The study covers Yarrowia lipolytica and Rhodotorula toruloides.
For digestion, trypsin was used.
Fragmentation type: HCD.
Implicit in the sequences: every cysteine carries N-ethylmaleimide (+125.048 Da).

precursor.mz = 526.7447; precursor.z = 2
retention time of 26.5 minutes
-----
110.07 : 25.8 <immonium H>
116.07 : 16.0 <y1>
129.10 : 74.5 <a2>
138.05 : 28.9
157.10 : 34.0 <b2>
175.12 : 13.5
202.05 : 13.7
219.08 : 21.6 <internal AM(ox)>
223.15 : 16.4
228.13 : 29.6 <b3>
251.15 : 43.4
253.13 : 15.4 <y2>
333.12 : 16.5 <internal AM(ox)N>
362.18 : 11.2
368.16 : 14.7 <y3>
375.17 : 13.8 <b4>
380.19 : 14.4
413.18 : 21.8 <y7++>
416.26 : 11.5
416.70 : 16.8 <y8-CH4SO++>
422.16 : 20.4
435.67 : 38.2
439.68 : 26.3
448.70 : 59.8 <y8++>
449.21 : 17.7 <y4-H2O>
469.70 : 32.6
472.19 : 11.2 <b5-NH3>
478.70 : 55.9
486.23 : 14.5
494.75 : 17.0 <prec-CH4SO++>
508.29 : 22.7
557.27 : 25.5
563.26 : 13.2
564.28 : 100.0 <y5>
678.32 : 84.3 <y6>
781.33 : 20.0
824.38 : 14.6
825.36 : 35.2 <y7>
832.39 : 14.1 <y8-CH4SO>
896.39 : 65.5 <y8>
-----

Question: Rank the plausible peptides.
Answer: GVAM(ox)NPVDHP (near certain)

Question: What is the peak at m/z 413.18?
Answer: For m/z 413.18, the assignment is y7++: the last 7 residues (MNPVDHP), charge 2+.

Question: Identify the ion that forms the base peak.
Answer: The peak at m/z 564.28 is y5: the last 5 residues (PVDHP), charge 1+.

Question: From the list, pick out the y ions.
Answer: y1, y2, y3, y5, y6, y7 and y8.